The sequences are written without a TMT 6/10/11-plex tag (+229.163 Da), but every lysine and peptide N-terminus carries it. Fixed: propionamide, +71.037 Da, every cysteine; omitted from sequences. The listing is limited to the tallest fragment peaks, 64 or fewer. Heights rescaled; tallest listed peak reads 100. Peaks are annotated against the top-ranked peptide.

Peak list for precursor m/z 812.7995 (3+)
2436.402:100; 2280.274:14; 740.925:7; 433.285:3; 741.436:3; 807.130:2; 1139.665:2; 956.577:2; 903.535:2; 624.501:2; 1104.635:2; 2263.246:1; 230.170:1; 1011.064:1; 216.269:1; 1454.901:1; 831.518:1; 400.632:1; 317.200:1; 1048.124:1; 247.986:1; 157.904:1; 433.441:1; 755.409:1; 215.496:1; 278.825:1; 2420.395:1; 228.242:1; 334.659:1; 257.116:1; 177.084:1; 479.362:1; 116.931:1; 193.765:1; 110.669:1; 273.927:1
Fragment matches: 740.925 = y10++, 1011.064 = y15++, 317.200 = b1+ +S, 956.577 = b7+, 903.535 = b12++, 1139.665 = b9-NH3+, 807.130 = p-NH3+++, 2436.402 = p+, 230.170 = cleaved tag
Peptide matches: {"SVVNLVDSIYKEQLNTR": 0.90}
Modifications: only the fixed ones | Chemical formula: C102[13C]8H184N26[15N]2O33 | Bond coverage: 4 of 16 | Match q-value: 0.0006 | Source protein: Disintegrin and metalloproteinase domain-containing protein 23 (Adam23, Q9R1V7) | Observed mass: 2435.377 Da

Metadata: The sample originates from Mus musculus. Sample details: material: brain myelin; mixed conditions: wild type and FA2H knockout at 6, 13 and 17 months. Proteolytic enzyme: trypsin. These spectra were measured on LTQ Orbitrap Velos. Note that fragments of known charge are reported as if singly charged.